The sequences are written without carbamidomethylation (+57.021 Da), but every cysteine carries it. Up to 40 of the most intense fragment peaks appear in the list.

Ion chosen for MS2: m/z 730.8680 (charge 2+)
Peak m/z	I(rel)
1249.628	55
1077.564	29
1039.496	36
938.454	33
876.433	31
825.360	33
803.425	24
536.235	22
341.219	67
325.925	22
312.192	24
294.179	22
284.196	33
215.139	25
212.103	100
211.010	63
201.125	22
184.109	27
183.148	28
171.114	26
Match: PNPLTISTTEMEK
Assignment confidence: highly likely, 90%
Theoretical neutral mass: 1459.7228 Da; Error: -1.0 ppm; Backbone bonds with an ion: 5 of 12; Peptide ends: one end was not made by the enzyme; Order taken from the database: P1-N2, P3-L4, S7-T9, E10-K13
Peak assignments: 212.103 b2+; 1249.628 y11+; 1039.496 y9+; 938.454 y8+; 825.360 y7+; 184.109 a2+; 215.139 int. LT; 312.192 int. PLT; 201.125 int. IS; 294.179 int. PLT-H2O; 536.235 y4+

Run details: Sample details: organism: Plasmodium falciparum. enzyme=trypsin. Method used for fragmentation: HCD.